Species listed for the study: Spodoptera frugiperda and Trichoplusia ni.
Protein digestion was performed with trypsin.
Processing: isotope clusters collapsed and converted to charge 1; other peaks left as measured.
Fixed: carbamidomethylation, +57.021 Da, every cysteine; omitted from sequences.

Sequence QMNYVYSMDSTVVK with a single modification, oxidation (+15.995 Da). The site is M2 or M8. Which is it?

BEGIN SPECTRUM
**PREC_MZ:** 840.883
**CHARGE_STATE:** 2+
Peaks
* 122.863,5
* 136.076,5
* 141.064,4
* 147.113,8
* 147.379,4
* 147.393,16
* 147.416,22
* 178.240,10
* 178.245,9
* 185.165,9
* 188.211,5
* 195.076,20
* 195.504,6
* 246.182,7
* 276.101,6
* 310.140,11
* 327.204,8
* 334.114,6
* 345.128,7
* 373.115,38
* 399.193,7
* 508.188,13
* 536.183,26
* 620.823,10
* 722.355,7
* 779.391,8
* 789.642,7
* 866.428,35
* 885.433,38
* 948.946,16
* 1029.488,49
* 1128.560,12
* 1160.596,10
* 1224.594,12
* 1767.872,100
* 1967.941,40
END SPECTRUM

Modification at M2 explains y8 at 866.428, y9 at 1029.488 and y10 at 1128.560; modification at M8 does not. QM(+15.99)NYVYSMDSTVVK, modified at M2.

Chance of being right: 0.99
Peak identities: [(147.11, "y1"), (246.18, "y2"), (779.39, "y7"), (866.43, "y8"), (1029.49, "y9"), (1128.56, "y10"), (276.10, "b2"), (373.12, "b3-NH3"), (536.18, "b4-NH3"), (136.08, "Y immonium")]